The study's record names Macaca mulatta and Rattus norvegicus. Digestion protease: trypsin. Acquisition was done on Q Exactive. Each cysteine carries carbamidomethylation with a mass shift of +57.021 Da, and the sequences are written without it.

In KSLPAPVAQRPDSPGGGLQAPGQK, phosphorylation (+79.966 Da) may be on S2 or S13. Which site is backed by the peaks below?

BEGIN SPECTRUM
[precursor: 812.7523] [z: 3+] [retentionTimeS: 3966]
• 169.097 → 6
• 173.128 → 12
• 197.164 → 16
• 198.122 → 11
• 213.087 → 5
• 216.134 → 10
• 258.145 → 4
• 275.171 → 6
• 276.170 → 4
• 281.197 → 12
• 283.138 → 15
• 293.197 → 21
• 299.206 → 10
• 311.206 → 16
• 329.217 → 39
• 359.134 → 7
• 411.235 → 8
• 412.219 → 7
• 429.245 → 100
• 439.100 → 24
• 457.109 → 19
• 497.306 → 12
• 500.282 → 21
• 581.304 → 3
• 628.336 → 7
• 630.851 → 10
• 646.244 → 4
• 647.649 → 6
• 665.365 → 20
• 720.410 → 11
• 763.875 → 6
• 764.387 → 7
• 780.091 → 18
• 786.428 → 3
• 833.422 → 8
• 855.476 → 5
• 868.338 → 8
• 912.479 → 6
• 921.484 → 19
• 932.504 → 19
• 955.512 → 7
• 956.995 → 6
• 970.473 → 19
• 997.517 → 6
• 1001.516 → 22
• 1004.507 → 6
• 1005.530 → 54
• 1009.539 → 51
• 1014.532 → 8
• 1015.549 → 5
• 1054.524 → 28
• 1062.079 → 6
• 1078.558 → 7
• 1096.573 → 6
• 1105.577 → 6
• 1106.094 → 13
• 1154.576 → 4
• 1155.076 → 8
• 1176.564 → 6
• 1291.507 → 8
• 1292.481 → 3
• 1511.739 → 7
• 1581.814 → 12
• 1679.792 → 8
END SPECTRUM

Localization to S13 is in line with b3 at 329.217, y19 2+ at 970.473 and y21 2+ at 1054.524; localization to S2 is not. The residue carrying it is S13: KSLPAPVAQRPDS(ph)PGGGLQAPGQK.

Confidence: almost certain, 99%
Ion assignments:
y2 +QK: 275.171
y4 +PG: 429.245
y5 +A: 500.282
y6 +Q: 628.336
y9 +GGL: 855.476
y10 +G: 912.479
y11 +P: 1009.539
y12 +S(ph): 1176.564
y19 2+: 970.473
y21 2+ +PA: 1054.524
y23 2+ +SL: 1154.576
b2 +KS: 216.134
b3 +L: 329.217
b5 +PA: 497.306
b12 2+: 630.851
b20 2+: 1004.507
y2-NH3: 258.145
y4-H2O: 411.235
y4-NH3: 412.219
y12-H3PO4: 1078.558
y19-H3PO4 2+: 921.484
y20-H3PO4 2+: 956.995
y21-H3PO4 2+: 1005.530
y22-H3PO4 2+: 1062.079
y23-H3PO4 2+: 1105.577
b2-H2O: 198.122
b3-H2O: 311.206
b13-H3PO4 2+: 665.365
b20-H3PO4 2+: 955.512
b23-H3PO4 2+: 1096.573
precursor-H3PO4 3+: 780.091
internal-PA: 169.097
internal-PD: 213.087
internal-PGQ: 283.138
y23 2+ isotope: 1155.076